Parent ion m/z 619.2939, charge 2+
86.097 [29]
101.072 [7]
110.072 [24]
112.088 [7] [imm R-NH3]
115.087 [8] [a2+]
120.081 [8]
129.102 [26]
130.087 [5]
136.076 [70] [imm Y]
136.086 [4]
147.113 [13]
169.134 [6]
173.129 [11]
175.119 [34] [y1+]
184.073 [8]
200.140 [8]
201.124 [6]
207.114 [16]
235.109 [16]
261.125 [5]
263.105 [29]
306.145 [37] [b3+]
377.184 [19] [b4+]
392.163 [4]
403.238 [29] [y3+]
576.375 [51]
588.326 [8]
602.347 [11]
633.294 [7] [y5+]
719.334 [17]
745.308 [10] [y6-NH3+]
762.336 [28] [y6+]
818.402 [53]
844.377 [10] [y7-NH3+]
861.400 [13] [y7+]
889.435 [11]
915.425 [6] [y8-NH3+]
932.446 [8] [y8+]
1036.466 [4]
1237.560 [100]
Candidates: {"AAYAVEDDGK(carb)R": "90%"}
PTMs: carbamylation on K10
Chemical formula: C51H80N16O20
Calculated monoisotopic mass: 1236.5735 Da
Explained intensity: 37%
Bonds covered: 6 of 10
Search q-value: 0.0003
Precursor neutral mass: 1236.573 Da

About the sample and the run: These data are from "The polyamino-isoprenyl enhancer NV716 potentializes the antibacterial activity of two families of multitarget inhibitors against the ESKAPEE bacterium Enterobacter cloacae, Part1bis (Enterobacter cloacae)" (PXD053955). The sample material stems from Enterobacter cloacae. The sample: strain: ATCC 23355; material: cell lysate; extract: streptavidin enrichment of click-labelled proteins. Digestion: trypsin. The instrument in this experiment was Q Exactive Plus. Fragment m/z values are singly charged equivalents where a charge could be assigned, and as recorded otherwise.